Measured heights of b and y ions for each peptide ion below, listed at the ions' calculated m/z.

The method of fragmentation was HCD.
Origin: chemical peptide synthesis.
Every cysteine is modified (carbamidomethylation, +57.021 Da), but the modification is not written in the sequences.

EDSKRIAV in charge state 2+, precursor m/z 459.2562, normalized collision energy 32
118.086, 22.0 "y1"
189.123, 22.0 "y2"
245.077, 13.0 "b2"
293.705, 6.0 "y5^2"
302.207, 1.0 "y3"
308.656, 3.0 "b5^2"
337.221, 100.0 "y6^2"
365.198, 4.0 "b6^2"
394.735, 37.0 "y7^2"
400.717, 63.0 "b7^2"
458.309, 40.0 "y4"
586.404, 19.0 "y5"
616.305, 7.0 "b5"
673.436, 52.0 "y6"
729.389, 3.0 "b6"
788.462, 14.0 "y7"
800.426, 11.0 "b7"

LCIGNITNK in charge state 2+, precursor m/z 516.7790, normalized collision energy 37
147.113, 13.0 "y1"
261.156, 45.0 "y2"
274.122, 100.0 "b2"
362.203, 78.0 "y3"
387.206, 4.0 "b3"
460.237, 2.0 "y8^2"
475.287, 16.0 "y4"
558.270, 7.0 "b5"
589.330, 9.0 "y5"
646.352, 75.0 "y6"
759.436, 48.0 "y7"
919.467, 14.0 "y8"

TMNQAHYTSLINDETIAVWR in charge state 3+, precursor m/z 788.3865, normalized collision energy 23
175.119, 20.0 "y1"
361.198, 60.0 "y2"
460.267, 40.0 "y3"
531.304, 100.0 "y4"
574.264, 40.0 "b10^2"
630.806, 40.0 "b11^2"
644.388, 60.0 "y5"
687.827, 40.0 "b12^2"
745.436, 60.0 "y6"
809.862, 20.0 "b14^2"
860.386, 20.0 "b15^2"
874.478, 40.0 "y7"
989.505, 40.0 "y8"
1103.548, 80.0 "y9"
1147.520, 60.0 "b10"
1260.604, 40.0 "b11"

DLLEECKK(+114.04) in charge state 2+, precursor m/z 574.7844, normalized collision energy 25
229.118, 79.0 "b2"
261.156, 8.0 "y1"
342.202, 29.0 "b3"
389.251, 6.0 "y2"
404.187, 3.0 "y5^2"
460.729, 62.0 "y6^2"
471.245, 11.0 "b4"
517.271, 6.0 "y7^2"
549.281, 27.0 "y3"
600.288, 4.0 "b5"
678.324, 57.0 "y4"
760.318, 1.0 "b6"
807.367, 100.0 "y5"
888.413, 1.0 "b7"
920.451, 51.0 "y6"

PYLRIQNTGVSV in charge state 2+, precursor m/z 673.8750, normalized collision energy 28
118.086, 11.0 "y1"
205.118, 100.0 "y2"
261.123, 13.0 "b2"
304.187, 3.0 "y3"
361.208, 2.0 "y4"
374.207, 4.0 "b3"
386.229, 3.0 "b6^2"
443.251, 13.0 "b7^2"
462.256, 3.0 "y5"
493.775, 20.0 "b8^2"
522.285, 83.0 "b9^2"
530.309, 12.0 "b4"
571.819, 28.0 "b10^2"
576.299, 3.0 "y6"
615.336, 30.0 "b11^2"
643.393, 10.0 "b5"
704.357, 2.0 "y7"
771.451, 31.0 "b6"
885.494, 22.0 "b7"
973.543, 6.0 "y9"
986.542, 18.0 "b8"
1043.563, 92.0 "b9"
1086.627, 12.0 "y10"
1142.632, 97.0 "b10"
1229.664, 7.0 "b11"
1249.690, 7.0 "y11"

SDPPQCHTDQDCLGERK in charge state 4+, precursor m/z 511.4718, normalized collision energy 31
147.113, 3.0 "y1"
152.111, 2.0 "y2^2"
203.066, 27.0 "b2"
245.143, 2.0 "y4^2"
301.685, 2.0 "y5^2"
303.214, 4.0 "y2"
381.700, 9.0 "y6^2"
407.856, 1.0 "y10^3"
432.257, 3.0 "y3"
439.213, 3.0 "y7^2"
489.278, 44.0 "y4"
503.243, 9.0 "y8^2"
549.572, 1.0 "y13^3"
560.756, 7.0 "y9^2"
581.923, 58.0 "y14^3"
602.362, 14.0 "y5"
611.280, 8.0 "y10^2"
614.274, 100.0 "y15^3"
679.810, 4.0 "y11^2"
759.825, 7.0 "y12^2"
762.393, 11.0 "y6"
823.854, 5.0 "y13^2"
872.380, 20.0 "y14^2"
877.420, 10.0 "y7"
1005.478, 6.0 "y8"
1120.505, 2.0 "y9"
1221.553, 1.0 "y10"

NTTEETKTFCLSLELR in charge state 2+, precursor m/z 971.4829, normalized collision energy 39
175.119, 45.0 "y1"
216.098, 46.0 "b2"
288.203, 65.0 "y2"
417.246, 10.0 "y3"
617.362, 20.0 "y5"
730.446, 16.0 "y6"
890.476, 36.0 "y7"
1037.545, 63.0 "y8"
1138.593, 100.0 "y9"
1266.688, 35.0 "y10"
1367.735, 44.0 "y11"
1496.778, 18.0 "y12"
1625.820, 17.0 "y13"
1726.868, 7.0 "y14"

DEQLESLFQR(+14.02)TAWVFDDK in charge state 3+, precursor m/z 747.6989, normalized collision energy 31
147.113, 9.0 "y1"
245.077, 34.0 "b2"
262.140, 33.0 "y2"
373.135, 48.0 "b3"
377.167, 15.0 "y3"
486.219, 7.0 "b4"
524.235, 24.0 "y4"
623.304, 9.0 "y5"
713.859, 33.0 "y11^2"
770.401, 18.0 "y12^2"
809.383, 6.0 "y6"
813.917, 81.0 "y13^2"
859.431, 6.0 "b14^2"
878.439, 88.0 "y14^2"
934.981, 100.0 "y15^2"
981.468, 7.0 "y8"
990.479, 31.0 "b16^2"
999.010, 28.0 "y16^2"